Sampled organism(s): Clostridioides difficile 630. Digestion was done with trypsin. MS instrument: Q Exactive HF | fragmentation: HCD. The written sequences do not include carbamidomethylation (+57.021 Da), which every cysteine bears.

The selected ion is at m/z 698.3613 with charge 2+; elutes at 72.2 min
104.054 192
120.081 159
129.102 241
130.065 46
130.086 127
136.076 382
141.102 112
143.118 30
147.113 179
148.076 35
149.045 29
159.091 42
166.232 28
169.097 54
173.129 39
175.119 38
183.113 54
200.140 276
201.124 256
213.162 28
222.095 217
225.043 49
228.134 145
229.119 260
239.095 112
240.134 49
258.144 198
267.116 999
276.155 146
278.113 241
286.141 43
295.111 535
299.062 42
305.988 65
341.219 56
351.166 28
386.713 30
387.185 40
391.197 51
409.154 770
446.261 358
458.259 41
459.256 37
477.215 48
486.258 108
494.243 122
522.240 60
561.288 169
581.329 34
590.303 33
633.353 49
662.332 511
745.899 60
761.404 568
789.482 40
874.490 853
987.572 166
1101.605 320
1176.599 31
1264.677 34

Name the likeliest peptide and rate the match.
MYNILVTDGIEK (99%)

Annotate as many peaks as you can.
267.116 [a2] | 874.490 [y8] | 409.154 [b3] | 761.404 [y7] | 295.111 [b2] | 662.332 [y6] | 136.076 [Y immonium] | 446.261 [y4] | 200.140 [NI-CO internal] | 201.124 [VT internal] | 129.102 [y1-H2O] | 278.113 [YN internal] | 258.144 [y2-H2O] | 104.054 [M immonium] | 147.113 [y1] | 561.288 [y5] | 987.572 [y9] | 276.155 [y2] | 228.134 [NI internal] | 130.086 [y1-NH3] | 494.243 [a4] | 522.240 [b4] | 341.219 [NIL internal] | 183.113 [VT-H2O internal] | 391.197 [YNI internal] | 286.141 [DGI internal] | 387.185 [TDGI internal] | 173.129 [VT-CO internal] | 1264.677 [y11]

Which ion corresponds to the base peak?
That peak, m/z 267.116, is a2: the first 2 residues (MY), charge 1+, minus CO.

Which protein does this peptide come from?
D-3-phosphoglycerate dehydrogenase (serA, Q18AJ3), residues 1 to 12.